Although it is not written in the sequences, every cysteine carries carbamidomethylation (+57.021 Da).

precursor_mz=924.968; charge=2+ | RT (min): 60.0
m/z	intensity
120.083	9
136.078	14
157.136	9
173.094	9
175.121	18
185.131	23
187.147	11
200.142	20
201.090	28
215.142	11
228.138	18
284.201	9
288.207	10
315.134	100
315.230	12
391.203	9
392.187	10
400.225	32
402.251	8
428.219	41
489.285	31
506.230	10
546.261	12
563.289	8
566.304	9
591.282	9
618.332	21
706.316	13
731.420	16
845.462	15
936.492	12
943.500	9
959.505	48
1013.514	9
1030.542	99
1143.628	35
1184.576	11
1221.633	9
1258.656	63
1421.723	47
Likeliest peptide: AENLYDIANNLESNLR
Conf.: 0.99
Not ruled out: none
Molecular formula: C78H125N23O29
Explained intensity: 84%
Protein: UPF0342 protein BTBSAS_90085 (yheA, A0A1D2L2L8)
Observed mass: 1847.921 Da
Fragment matches:
136.078,Y immonium
173.094,a2
175.121,y1
200.142,internal NL-CO
201.090,b2
228.138,internal NL
288.207,y2
315.134,b3
391.203,internal NLY
392.187,internal LYD
400.225,a4
402.251,y3
428.219,b4
489.285,y4
506.230,internal NLYD
563.289,a5
591.282,b5
618.332,y5
706.316,b6
731.420,y6
845.462,y7
959.505,y8
1013.514,y9-NH3
1030.542,y9
1143.628,y10
1258.656,y11
1421.723,y12
Likely also present: ALVETNGDIDAAIDYLR, charge 2, m/z 924.99; its peaks: b2 185.131, b3 284.201, y4 566.304, y8 936.492, y11 1221.633

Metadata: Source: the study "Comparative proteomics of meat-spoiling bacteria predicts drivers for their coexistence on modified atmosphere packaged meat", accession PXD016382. Cleaved with trypsin. Precursors were fragmented using HCD; instrument: Q Exactive HF-X.